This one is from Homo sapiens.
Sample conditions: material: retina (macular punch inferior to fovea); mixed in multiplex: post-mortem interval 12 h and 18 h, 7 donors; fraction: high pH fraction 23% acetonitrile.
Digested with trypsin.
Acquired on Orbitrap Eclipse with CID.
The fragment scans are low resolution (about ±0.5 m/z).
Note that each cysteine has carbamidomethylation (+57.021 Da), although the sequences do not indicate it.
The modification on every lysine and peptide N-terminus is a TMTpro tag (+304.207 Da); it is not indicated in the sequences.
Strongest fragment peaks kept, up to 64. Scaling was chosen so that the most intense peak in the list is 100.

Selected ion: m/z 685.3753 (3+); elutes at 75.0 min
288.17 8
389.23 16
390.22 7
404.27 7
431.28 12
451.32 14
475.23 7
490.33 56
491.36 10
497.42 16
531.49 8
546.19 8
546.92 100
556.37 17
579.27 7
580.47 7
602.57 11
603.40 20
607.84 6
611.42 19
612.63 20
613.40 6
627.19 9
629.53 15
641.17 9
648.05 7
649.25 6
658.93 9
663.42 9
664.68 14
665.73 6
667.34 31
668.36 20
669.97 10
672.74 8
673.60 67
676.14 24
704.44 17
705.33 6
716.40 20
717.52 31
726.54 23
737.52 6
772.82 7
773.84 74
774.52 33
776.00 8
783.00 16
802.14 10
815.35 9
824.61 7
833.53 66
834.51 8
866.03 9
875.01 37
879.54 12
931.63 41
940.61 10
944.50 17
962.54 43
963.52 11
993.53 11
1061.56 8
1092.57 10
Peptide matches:
1. VGPASYNVEETLTTLR [near certain, 99%]
Mods: only the fixed ones | Formula: C84[13C]7H149N21[15N]2O30 | Mass error: +1.2 ppm | Explained intensity: 66% | Cleavages seen: 13 of 15 | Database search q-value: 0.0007 | From protein: Kinesin-like protein KIF3B (KIF3B, O15066) | Neutral mass: 2053.104 Da | Specificity: one end was not made by the enzyme | Order taken from the database: G2-A4
Identified fragments:
| m/z | ion |
|---|---|
| 288.17 | y2 |
| 389.23 | y3 |
| 404.27 | b1 |
| 490.33 | y4 |
| 491.36 | y4 M+1 |
| 531.49 | y9^2 |
| 546.92 | b8^2 |
| 602.57 | b9-18^2 |
| 603.40 | y5 |
| 611.42 | b4-18 or b9^2 |
| 629.53 | b4 |
| 669.97 | y11^2 |
| 676.14 | b10^2 |
| 704.44 | y6 |
| 705.33 | y6 M+1 |
| 716.40 | b5 |
| 717.52 | b11-18^2 |
| 726.54 | b11^2 |
| 773.84 | b12-18^2 |
| 783.00 | b12^2 |
| 824.61 | b13-18^2 |
| 833.53 | y7 |
| 834.51 | y7 M+1 |
| 875.01 | b14-18^2 |
| 879.54 | b6 |
| 931.63 | b15-18^2 |
| 940.61 | b15^2 |
| 944.50 | y8-18 |
| 962.54 | y8 |
| 963.52 | y8 M+1 |
| 993.53 | b7 |
| 1061.56 | y9 |
| 1092.57 | b8 |